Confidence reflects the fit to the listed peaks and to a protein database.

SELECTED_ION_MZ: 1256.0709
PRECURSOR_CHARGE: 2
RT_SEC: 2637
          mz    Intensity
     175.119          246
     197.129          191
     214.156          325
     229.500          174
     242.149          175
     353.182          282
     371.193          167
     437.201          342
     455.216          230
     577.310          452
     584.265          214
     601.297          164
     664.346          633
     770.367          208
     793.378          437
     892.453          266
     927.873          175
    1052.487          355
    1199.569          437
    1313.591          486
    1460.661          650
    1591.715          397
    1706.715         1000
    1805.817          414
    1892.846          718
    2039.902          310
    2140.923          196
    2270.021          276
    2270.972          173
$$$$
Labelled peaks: 175.12 (y1); 577.31 (y5); 664.35 (y6); 793.38 (y7); 892.45 (y8); 1052.49 (y9); 1199.57 (y10); 1313.59 (y11); 1460.66 (y12); 1591.72 (y13); 1706.72 (y14); 1805.82 (y15); 1892.85 (y16); 2039.90 (y17); 2140.92 (y18); 2270.02 (y19); 242.15 (b2); 371.19 (b3); 353.18 (b3-H2O); 455.22 (b4-NH3); 601.30 (b5-H2O); 214.16 (a2)
Proposed peptide: QIETFSVDMFNFC(cam)VESPSAFR
Chance of being right: 99%
PTMs: carbamidomethylation on C13
Molecular formula: C112H163N27O35S2
Calculated mass: 2510.1246 Da
Bonds covered: 16 of 20

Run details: Protease for the digest: trypsin. Note that fragmentation was by HCD.